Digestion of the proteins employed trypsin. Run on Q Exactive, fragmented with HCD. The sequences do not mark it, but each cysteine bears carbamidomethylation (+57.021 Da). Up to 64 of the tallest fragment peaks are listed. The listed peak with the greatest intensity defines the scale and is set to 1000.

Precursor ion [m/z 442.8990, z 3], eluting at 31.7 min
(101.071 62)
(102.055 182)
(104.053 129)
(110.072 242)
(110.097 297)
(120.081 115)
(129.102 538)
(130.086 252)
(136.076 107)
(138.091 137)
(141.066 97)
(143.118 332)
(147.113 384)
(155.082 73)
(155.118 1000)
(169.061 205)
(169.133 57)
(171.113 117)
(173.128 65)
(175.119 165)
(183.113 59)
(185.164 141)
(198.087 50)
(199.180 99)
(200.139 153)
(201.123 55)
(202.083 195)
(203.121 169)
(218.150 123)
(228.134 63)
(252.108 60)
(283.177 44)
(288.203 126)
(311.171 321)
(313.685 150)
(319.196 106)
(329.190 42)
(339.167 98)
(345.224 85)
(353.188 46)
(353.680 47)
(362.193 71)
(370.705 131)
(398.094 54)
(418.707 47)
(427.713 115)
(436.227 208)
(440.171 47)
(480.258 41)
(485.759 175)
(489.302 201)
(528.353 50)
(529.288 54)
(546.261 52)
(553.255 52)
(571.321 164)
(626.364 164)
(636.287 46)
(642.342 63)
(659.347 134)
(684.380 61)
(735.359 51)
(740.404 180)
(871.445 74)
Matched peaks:
ion	m/z
a1	102.055
imm(M)	104.053
imm(H)	110.072
y1-18	129.102
y1-17	130.086
y1	147.113
b2-18	169.061
y2-18	200.139
y2-17	201.123
y2	218.150
internal GGL	228.134
y6^2+	313.685
y3	319.196
b4-18	339.167
y7-17^2+	362.193
y7^2+	370.705
y8-17^2+	427.713
y8^2+	436.227
internal MNHG	440.171
y9^2+	485.759
y5	489.302
y6	626.364
y7	740.404
y8	871.445
Possible peptides: {"EGGLVMNHGITAK": "confident, 99%"}
Mods: none; Elemental formula: C56H95N17O18S; Calculated mass: 1325.6762 Da; Intensity explained: 45%; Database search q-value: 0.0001; Measured neutral mass: 1325.675 Da